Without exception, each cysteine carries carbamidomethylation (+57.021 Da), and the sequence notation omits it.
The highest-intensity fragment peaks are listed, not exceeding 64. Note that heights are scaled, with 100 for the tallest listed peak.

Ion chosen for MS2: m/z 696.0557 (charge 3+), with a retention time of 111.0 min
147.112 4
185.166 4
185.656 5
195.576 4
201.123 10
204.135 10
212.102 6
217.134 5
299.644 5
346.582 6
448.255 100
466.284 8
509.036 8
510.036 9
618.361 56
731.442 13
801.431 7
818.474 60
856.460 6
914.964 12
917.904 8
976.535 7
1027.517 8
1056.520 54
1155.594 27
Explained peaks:
- 147.11: y1 +K
- 204.14: y2 +G
- 448.26: y4 +PF
- 618.36: y6 +GL
- 731.44: y7 +L
- 818.47: y8 +S
- 466.28: y9^2 +I
- 1056.52: b10
- 1155.59: b11 +V
- 201.12: int(VT)
Candidate: KLPSDVTEGEVISLGLPFGK (strong, 90%)
Theoretical neutral mass: 2085.1358 Da | Mass error: +4.5 ppm | Intensity explained: 77% | Backbone bonds with an ion: 8 of 19 | Precursor neutral mass: 2085.145 Da | Stretches of unproven order: K1-E10, G15-L16, P17-F18

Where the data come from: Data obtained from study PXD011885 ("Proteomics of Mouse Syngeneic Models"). Material from Mus musculus was analysed. Conditions of this sample: strain: F9; tumor type: teratocarcinoma; extract: membrane-enriched fraction. Proteolytic enzyme: trypsin. These are HCD spectra acquired on Q Exactive.